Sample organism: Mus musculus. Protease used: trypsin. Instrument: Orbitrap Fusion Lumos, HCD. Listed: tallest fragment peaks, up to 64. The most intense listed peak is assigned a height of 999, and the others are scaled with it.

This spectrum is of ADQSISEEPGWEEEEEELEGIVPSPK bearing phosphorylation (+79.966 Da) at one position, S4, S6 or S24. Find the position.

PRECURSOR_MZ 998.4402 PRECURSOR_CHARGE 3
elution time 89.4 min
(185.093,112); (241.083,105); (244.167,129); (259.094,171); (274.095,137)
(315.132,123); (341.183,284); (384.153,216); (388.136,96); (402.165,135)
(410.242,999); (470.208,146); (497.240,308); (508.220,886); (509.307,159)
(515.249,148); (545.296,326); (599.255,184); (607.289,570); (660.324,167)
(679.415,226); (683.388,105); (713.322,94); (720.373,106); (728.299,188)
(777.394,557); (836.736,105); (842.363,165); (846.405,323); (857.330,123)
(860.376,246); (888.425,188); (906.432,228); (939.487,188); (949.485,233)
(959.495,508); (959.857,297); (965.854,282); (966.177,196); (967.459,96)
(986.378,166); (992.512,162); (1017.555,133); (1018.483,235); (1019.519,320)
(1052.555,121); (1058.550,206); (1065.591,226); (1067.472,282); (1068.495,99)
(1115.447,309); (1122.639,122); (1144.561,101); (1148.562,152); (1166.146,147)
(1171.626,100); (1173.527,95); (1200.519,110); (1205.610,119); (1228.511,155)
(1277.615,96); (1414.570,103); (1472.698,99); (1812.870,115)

Localization to S24 is in line with y4 at 508.220, y5 at 607.289 and y7 at 777.394; localization to S6 is not. A fit to y4 at 508.220, y5 at 607.289 and y7 at 777.394 is obtained with S24 and not with S4. The site is S24: ADQSISEEPGWEEEEEELEGIVPS[+79.9663]PK.

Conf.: near certain, 99%
Ion assignments: 241.08 internal-EE-H2O | 244.17 y2 | 259.09 internal-EE | 315.13 b3 | 384.15 b4-H2O | 388.14 internal-EEE | 402.17 b4 | 410.24 y4-H3PO4 | 470.21 internal-EPGW | 497.24 b5-H2O | 508.22 y4 | 509.31 y5-H3PO4 | 515.25 b5 | 607.29 y5 | 679.42 y7-H3PO4 | 713.32 b7-H2O | 720.37 y6 | 777.39 y7 | 842.36 b8-H2O | 860.38 b8 | 888.43 y8-H2O | 906.43 y8 | 1018.48 y18-H3PO4++ | 1019.52 y9 | 1067.47 y18++ | 1148.56 y10 | 1200.52 b11 | 1277.62 y11